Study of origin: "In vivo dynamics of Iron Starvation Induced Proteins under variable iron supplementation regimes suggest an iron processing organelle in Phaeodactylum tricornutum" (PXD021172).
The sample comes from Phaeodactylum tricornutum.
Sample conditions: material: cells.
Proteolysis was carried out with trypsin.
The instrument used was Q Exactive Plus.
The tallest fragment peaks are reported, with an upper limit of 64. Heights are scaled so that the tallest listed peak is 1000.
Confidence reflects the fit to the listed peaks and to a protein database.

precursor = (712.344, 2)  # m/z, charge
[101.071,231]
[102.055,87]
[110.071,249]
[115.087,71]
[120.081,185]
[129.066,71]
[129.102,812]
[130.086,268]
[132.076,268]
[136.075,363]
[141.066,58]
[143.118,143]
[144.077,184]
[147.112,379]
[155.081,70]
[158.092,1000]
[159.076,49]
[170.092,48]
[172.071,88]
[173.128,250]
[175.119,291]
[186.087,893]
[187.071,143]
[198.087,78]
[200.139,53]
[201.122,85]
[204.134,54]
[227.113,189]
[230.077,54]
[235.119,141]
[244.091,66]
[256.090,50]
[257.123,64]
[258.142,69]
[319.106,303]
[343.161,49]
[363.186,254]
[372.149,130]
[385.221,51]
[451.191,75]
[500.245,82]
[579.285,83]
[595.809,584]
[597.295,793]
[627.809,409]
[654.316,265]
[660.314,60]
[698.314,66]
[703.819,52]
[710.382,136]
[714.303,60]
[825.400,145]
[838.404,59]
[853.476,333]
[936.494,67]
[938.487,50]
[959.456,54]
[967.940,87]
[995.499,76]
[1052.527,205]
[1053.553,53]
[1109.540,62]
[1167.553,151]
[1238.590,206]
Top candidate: [+57.0215]-GAADGGLDIPHSEK - 70%
Measured neutral mass: 1422.673 Da
Peak annotations: 158.092 = a2 | 186.087 = b2 | 129.102 = y1-18 | 597.295 = y5 | 147.112 = y1 | 130.086 = y1-17 | 363.186 = y3 | 110.071 = immonium H | 1238.590 = y12 | 1052.527 = y10 | 1167.553 = y11 | 825.400 = y7 | 187.071 = int AD | 235.119 = int PH | 710.382 = y6 | 372.149 = b4 | 102.055 = immonium E | 579.285 = y5-18 | 500.245 = y4 | 995.499 = y9 | 451.191 = int PHSE | 258.142 = y2-18 | 244.091 = int ADG | 257.123 = b3 | 714.303 = b8 | 230.077 = int DGG | 703.819 = p-17(2+) | 938.487 = y8 | 343.161 = int DGGL | 159.076 = int AD-28